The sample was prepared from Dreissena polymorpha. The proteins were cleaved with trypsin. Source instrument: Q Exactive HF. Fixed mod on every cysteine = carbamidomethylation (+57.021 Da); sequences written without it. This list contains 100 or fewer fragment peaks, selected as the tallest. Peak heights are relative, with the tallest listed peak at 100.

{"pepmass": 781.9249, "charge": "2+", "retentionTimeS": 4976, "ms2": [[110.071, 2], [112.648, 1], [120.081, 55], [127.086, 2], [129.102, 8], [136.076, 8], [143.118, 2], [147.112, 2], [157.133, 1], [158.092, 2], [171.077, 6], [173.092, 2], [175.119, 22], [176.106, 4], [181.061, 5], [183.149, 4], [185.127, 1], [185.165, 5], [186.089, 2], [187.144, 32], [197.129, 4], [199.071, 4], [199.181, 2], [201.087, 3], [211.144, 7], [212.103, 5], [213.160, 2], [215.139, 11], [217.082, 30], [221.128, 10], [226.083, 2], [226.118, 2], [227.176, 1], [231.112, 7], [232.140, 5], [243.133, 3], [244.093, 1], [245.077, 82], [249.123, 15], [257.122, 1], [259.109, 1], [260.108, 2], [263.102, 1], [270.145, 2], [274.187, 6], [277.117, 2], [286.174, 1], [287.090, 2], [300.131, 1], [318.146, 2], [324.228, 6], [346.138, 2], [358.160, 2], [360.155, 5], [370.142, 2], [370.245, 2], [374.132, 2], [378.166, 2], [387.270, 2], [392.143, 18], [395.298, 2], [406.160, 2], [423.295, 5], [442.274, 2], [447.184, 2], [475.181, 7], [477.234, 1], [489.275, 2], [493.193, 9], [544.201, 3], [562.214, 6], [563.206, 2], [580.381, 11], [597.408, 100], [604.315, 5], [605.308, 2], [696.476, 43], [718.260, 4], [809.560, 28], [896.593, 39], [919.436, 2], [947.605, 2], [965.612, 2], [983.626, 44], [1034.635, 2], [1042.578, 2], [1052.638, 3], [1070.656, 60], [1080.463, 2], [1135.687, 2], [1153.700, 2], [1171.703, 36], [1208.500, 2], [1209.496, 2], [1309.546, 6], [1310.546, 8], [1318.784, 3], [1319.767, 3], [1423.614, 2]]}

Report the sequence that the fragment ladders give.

The uncharged mass of the precursor at m/z 781.9249 (2+) is 1561.835 Da.

Reading the y ions from the C-terminus, with water plus a proton (19.018) as the start:
y1 175.119: +156.101 = R
y2 274.187: +99.068 = V
y3 387.270: +113.083 = L/I
y5 597.408: +210.138 = tentatively L/I + P, order unknown
y6 696.476: +99.068 = V
y7 809.560: +113.084 = L/I
y8 896.593: +87.033 = S
y9 983.626: +87.033 = S
y10 1070.656: +87.030 = S
y11 1171.703: +101.047 = T
Last y ion to whole peptide (MH+): 391.14 = a gap, not read here

With a proton (1.007) as the starting point, the b ladder from the N-terminus reads:
b2 245.077: +244.070 = tentatively D + E, or M(+15.99) + P, order unknown
b3 392.143: +147.066 = F
b4 493.193: +101.050 = T

That gives [gap 244.070]FTSSSLV[gap 210.138]LVR; these steps do not settle the rest. Read L as L or I.

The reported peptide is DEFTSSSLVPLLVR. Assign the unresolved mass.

- DE: calculated 244.070, observed 244.070
- PL: calculated 210.137, observed 210.138
Total: 1561.835 Da calculated, 1561.835 Da from the precursor.

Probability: 0.99
Assigned peaks:
175.12  y1
274.19  y2
387.27  y3
597.41  y5
696.48  y6
809.56  y7
896.59  y8
983.63  y9
1070.66  y10
1171.70  y11
245.08  b2
392.14  b3
493.19  b4
158.09  y1-NH3
370.25  y3-NH3
580.38  y5-NH3
965.61  y9-H2O
1052.64  y10-H2O
1153.70  y11-H2O
374.13  b3-H2O
475.18  b4-H2O
562.21  b5-H2O
217.08  a2
183.15  internal PL-CO
185.17  internal LV-CO
197.13  internal VP
199.18  internal LL-CO
211.14  internal PL
213.16  internal LV
221.13  internal FT-CO
227.18  internal LL
231.11  internal FT-H2O
249.12  internal FT
259.11  internal EF-H2O
277.12  internal EF
324.23  internal PLL
360.16  internal EFT-H2O
378.17  internal EFT
423.30  internal LVPL
120.08  F immonium
Another precursor seems to contribute: TLAELEDFITECWEDKEGR, charge 3, m/z 781.03; its peaks: b2 215.14, y2 232.14, b3 286.17, y4 489.28, b8 919.44, y9 1208.50, y10 1309.55